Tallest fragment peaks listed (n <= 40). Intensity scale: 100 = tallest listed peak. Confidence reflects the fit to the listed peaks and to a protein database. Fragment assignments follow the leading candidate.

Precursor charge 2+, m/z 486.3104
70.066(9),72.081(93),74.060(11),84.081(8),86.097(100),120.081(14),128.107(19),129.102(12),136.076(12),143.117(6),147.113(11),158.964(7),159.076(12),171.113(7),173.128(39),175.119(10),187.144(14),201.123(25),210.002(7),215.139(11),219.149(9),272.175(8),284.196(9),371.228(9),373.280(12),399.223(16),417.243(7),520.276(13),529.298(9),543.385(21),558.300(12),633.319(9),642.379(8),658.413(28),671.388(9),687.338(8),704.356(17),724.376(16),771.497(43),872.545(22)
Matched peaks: y(1) +K (147.113), y(3) +LL (373.280), y(5) +GI (543.385), y(6) +D (658.413), y(7) +L (771.497), y(8) +T (872.545), b(2) +VT (201.123), y(1)-H2O (129.102), a(2) (173.128), internal GI-CO (143.117), internal GI (171.113), internal TL-CO (187.144), internal TL (215.139), internal GIL (284.196), internal LDGI (399.223), imm(V) (72.081), imm(T) (74.060), imm(K-NH3) (84.081), imm(L/I) (86.097)
ID: VTLDGILLK - 0.99
PTMs: none; Elemental formula: C45H82N10O13; Theoretical neutral mass: 970.6063 Da; Bond coverage: 6 of 8; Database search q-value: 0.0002; From protein: Putative Surface associated S-layer protein (NCAV_0188, A0A2K5AP17); Position in protein: 175-183; Taxon: Candidatus Nitrosocaldus; Observed mass: 970.606 Da; Residues the ladder does not order: G5-I6

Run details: Sample origin: Candidatus Nitrosocaldus cavascurensis. The study investigates the subunit composition of the archaeal ammonia monooxygenase (AMO) complex using blue-native PAGE complexome profiling of membrane protein complexes. This dataset covers the thermophilic ammonia-oxidizing archaeon Nitrosocaldus cavascurensis, grown as a bioreactor batch culture; selected gel bands from one membrane preparation were analysed by mass spectrometry. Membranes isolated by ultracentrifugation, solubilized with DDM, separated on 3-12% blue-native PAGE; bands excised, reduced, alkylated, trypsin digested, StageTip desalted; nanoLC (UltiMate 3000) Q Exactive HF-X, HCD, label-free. Cleaved with trypsin. Processing: isotope clusters collapsed and converted to charge 1; other peaks left as measured.